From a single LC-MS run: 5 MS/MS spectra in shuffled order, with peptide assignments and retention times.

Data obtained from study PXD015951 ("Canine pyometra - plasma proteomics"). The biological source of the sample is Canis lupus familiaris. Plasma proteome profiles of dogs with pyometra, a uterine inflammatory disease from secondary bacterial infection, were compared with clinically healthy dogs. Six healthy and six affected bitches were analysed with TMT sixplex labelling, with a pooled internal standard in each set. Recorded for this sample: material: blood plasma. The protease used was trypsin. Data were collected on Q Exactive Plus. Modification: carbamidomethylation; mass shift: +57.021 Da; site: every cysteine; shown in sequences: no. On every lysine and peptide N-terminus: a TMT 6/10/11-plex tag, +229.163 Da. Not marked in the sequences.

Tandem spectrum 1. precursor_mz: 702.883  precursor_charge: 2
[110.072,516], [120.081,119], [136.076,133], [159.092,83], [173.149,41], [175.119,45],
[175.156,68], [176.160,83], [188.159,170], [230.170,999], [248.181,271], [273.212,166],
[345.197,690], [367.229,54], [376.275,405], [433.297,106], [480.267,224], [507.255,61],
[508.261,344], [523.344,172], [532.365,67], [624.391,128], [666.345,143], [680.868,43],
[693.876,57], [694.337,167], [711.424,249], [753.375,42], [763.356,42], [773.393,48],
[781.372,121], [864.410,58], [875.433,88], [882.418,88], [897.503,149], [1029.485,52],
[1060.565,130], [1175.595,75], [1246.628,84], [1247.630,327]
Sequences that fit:
1) DYWSTFK | firm, 99%
Fragment assignments:
m/z 376.275: y1 +K
m/z 523.344: y2 +F
m/z 624.391: y3 +T
m/z 711.424: y4 +S
m/z 897.503: y5 +W
m/z 1060.565: y6 +Y
m/z 345.197: b1 +D
m/z 508.261: b2 +Y
m/z 694.337: b3 +W
m/z 781.372: b4 +S
m/z 882.418: b5 +T
m/z 1029.485: b6 +F
m/z 763.356: b4-H2O
m/z 864.410: b5-H2O
m/z 480.267: a2
m/z 666.345: a3
m/z 753.375: a4
m/z 693.876: parent-H2O(2+)
m/z 120.081: imm F
m/z 136.076: imm Y
m/z 159.092: imm W
m/z 230.170: whole tag
Retention time: 90.8 min

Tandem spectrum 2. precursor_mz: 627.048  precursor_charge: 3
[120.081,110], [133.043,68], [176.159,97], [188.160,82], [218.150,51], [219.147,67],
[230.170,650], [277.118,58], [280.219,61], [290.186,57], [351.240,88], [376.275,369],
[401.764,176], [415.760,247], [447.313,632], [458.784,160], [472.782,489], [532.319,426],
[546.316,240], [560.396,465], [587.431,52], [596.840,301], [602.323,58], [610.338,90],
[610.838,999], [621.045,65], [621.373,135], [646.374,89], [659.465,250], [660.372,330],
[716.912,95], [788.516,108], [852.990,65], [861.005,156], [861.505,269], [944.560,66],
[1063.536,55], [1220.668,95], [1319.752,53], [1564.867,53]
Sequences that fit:
1) KNENFEVIAK | firm, 99%
Fragment assignments:
m/z 376.275: y1 +K
m/z 447.313: y2 +A
m/z 560.396: y3 +I
m/z 659.465: y4 +V
m/z 587.431: b1 +K
m/z 351.240: b2(2+) +N
m/z 415.760: b3(2+) +E
m/z 944.560: b4 +N
m/z 472.782: b4(2+)
m/z 546.316: b5(2+) +F
m/z 1220.668: b6 +E
m/z 610.838: b6(2+)
m/z 660.372: b7(2+) +V
m/z 716.912: b8(2+) +I
m/z 602.323: b6-NH3(2+)
m/z 621.045: parent-H2O(3+)
m/z 621.373: parent-NH3(3+)
m/z 277.118: internal FE
m/z 120.081: imm F
m/z 230.170: whole tag
Retention time: 74.3 min

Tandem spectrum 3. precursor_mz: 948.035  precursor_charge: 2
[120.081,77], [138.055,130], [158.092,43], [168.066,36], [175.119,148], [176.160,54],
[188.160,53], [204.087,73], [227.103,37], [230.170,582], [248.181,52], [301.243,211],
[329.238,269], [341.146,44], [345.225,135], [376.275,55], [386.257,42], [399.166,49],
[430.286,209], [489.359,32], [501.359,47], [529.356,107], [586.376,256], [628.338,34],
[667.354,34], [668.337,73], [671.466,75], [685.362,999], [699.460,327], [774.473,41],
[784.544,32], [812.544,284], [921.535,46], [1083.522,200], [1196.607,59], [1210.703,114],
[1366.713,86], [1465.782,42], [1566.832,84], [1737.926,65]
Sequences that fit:
1) VTVGLLPWDGPGEGLR | firm, 99%
Fragment assignments:
m/z 175.119: y1 +R
m/z 345.225: y3 +GL
m/z 628.338: y6 +PGE
m/z 685.362: y7 +G
m/z 1083.522: y10 +PWD
m/z 1196.607: y11 +L
m/z 1366.713: y13 +GL
m/z 1465.782: y14 +V
m/z 1566.832: y15 +T
m/z 329.238: b1 +V
m/z 430.286: b2 +T
m/z 529.356: b3 +V
m/z 586.376: b4 +G
m/z 699.460: b5 +L
m/z 812.544: b6 +L
m/z 1210.703: b9 +PWD
m/z 158.092: y1-NH3
m/z 667.354: y7-H2O
m/z 668.337: y7-NH3
m/z 301.243: a1
m/z 501.359: a3
m/z 671.466: a5
m/z 784.544: a6
m/z 341.146: internal GPGE
m/z 399.166: internal PWD
m/z 230.170: whole tag
Retention time: 108.3 min

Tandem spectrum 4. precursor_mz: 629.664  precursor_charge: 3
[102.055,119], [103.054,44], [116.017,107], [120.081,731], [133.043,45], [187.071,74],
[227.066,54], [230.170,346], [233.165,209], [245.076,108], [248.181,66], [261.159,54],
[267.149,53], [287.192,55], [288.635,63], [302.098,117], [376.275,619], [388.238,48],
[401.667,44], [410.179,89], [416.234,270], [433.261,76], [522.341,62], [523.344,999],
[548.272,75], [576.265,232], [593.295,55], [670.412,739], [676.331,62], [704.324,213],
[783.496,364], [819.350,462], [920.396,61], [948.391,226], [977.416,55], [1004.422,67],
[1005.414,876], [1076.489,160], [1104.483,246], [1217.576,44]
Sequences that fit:
1) GECQDEGVLFFK | firm, 99%
Fragment assignments:
m/z 376.275: y1 +K
m/z 523.344: y2 +F
m/z 670.412: y3 +F
m/z 783.496: y4 +L
m/z 287.192: b1 +G
m/z 416.234: b2 +E
m/z 576.265: b3 +C
m/z 704.324: b4 +Q
m/z 819.350: b5 +D
m/z 948.391: b6 +E
m/z 1005.414: b7 +G
m/z 1104.483: b8 +V
m/z 1217.576: b9 +L
m/z 388.238: a2
m/z 548.272: a3
m/z 676.331: a4
m/z 920.396: a6
m/z 977.416: a7
m/z 1076.489: a8
m/z 187.071: internal EG
m/z 227.066: internal DE-H2O
m/z 233.165: internal LF-CO
m/z 245.076: internal DE
m/z 261.159: internal LF
m/z 302.098: internal DEG
m/z 102.055: imm E
m/z 120.081: imm F
m/z 133.043: imm C(cam)
m/z 230.170: whole tag
Retention time: 96.6 min

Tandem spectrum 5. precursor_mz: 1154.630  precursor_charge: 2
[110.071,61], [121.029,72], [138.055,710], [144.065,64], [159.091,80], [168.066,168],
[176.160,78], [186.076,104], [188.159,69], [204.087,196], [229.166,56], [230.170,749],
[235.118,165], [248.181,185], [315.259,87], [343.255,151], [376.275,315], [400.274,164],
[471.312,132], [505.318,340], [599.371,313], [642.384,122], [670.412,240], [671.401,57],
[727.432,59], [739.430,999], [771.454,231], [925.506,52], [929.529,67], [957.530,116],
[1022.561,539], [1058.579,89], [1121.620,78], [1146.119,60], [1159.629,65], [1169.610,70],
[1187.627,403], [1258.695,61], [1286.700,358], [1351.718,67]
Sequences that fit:
1) LGAQATWTEVPWPHEK | firm, 99%
Fragment assignments:
m/z 376.275: y1 +K
m/z 505.318: y2 +E
m/z 642.384: y3 +H
m/z 739.430: y4 +P
m/z 925.506: y5 +W
m/z 1022.561: y6 +P
m/z 1121.620: y7 +V
m/z 1351.718: y9 +TE
m/z 343.255: b1 +L
m/z 400.274: b2 +G
m/z 471.312: b3 +A
m/z 599.371: b4 +Q
m/z 670.412: b5 +A
m/z 771.454: b6 +T
m/z 957.530: b7 +W
m/z 1058.579: b8 +T
m/z 1187.627: b9 +E
m/z 1286.700: b10 +V
m/z 1169.610: b9-H2O
m/z 315.259: a1
m/z 1159.629: a9
m/z 1258.695: a10
m/z 1146.119: parent-NH3(2+)
m/z 235.118: internal PH
m/z 110.071: imm H
m/z 159.091: imm W
m/z 230.170: whole tag
Retention time: 95.0 min